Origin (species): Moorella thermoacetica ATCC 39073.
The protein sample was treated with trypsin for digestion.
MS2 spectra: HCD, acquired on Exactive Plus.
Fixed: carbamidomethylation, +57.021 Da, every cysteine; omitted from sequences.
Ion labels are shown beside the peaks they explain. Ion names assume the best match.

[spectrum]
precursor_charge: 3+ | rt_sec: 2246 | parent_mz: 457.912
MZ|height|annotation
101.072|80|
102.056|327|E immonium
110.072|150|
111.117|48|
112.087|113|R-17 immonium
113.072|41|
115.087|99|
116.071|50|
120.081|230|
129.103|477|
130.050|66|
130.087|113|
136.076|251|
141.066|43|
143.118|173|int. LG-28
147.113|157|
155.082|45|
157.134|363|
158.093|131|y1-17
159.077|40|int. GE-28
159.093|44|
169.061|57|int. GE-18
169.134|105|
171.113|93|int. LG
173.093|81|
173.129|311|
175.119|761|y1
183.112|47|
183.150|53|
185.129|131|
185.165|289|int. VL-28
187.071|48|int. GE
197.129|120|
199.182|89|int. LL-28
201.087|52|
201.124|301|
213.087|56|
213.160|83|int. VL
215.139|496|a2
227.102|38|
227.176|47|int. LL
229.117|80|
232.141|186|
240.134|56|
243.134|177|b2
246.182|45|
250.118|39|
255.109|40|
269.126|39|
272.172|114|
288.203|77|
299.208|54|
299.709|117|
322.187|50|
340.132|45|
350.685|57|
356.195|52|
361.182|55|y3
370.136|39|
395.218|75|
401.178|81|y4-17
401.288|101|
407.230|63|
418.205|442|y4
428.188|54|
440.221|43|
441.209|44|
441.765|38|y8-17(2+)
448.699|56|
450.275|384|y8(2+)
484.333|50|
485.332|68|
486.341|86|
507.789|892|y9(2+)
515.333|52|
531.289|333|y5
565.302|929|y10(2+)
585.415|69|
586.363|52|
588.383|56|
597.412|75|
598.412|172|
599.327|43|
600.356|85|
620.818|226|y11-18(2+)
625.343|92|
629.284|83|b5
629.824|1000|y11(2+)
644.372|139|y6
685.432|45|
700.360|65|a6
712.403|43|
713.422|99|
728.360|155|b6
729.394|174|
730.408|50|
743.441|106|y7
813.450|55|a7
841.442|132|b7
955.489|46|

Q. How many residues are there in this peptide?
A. 12 residues long.

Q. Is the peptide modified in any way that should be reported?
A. No modifications to list.

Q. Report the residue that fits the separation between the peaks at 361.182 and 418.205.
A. Difference 57.023, in line with glycine (G) (residue mass 57.021).

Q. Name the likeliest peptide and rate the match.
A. LEDDRVLLGGER, 99%

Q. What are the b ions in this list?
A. b2, b5, b6 and b7.